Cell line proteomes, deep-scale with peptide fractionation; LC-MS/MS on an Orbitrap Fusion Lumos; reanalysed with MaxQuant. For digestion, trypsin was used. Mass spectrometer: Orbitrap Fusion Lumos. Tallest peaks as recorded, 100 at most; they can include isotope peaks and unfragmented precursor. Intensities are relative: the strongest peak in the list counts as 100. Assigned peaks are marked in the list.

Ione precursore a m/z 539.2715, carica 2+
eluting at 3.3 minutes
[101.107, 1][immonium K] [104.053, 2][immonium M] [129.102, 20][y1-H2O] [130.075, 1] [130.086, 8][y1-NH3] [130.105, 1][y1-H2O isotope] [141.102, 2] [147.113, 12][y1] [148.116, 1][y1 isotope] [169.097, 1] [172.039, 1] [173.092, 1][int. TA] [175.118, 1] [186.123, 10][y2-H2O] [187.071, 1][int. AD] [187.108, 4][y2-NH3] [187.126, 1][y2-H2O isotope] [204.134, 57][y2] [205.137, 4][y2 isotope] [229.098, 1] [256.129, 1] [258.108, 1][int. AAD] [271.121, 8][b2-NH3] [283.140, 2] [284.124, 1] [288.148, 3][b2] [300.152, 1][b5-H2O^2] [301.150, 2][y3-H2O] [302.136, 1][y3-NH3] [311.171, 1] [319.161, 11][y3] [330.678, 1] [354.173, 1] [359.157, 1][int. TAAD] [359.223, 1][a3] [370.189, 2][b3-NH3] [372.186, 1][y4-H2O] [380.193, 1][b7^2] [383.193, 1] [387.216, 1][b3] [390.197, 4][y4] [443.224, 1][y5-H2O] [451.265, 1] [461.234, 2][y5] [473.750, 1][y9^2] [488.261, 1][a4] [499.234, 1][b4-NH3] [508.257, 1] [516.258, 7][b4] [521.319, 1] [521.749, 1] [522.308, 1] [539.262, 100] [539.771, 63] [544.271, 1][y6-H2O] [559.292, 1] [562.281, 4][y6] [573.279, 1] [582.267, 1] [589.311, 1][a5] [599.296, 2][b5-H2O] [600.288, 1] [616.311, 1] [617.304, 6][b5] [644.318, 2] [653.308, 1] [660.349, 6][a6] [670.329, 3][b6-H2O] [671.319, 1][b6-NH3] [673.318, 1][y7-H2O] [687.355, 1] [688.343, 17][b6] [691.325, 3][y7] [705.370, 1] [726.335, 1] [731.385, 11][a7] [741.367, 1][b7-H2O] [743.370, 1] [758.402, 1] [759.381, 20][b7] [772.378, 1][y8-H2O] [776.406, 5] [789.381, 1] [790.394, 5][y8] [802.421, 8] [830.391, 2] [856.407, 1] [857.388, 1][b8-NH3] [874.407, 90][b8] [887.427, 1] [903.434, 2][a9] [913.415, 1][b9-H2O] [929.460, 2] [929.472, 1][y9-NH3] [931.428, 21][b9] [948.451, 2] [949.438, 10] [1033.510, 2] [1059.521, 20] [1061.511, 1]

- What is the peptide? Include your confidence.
  MRVETAADGK, very high, 99%

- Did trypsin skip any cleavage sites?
  1 skipped, after R2.

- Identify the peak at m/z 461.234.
  The peak at m/z 461.234 is assigned to y5, which represents the last 5 residues (AADGK), charge 1+.

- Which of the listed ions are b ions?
  b2, b3, b4, b5, b6, b7, b8 and b9.